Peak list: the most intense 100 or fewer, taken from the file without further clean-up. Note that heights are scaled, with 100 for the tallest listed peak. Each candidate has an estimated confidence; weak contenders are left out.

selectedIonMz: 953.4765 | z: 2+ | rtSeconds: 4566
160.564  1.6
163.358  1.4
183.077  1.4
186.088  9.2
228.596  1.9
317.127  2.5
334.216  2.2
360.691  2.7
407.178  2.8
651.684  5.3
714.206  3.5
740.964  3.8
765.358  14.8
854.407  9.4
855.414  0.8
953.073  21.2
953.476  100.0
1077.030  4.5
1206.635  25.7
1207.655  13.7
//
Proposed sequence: GQMAPSQPSSFVSTGVIGR
Chance of being right: 60%
Interpreted peaks: 186.088 -> b2, 317.127 -> b3, 953.476 -> precursor(2+), 1206.635 -> y12

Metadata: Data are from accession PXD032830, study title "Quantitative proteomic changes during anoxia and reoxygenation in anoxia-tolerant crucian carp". The sample: organism: Carassius carassius. Enzymatic digestion was performed using trypsin. The mass spectrometer was Q Exactive.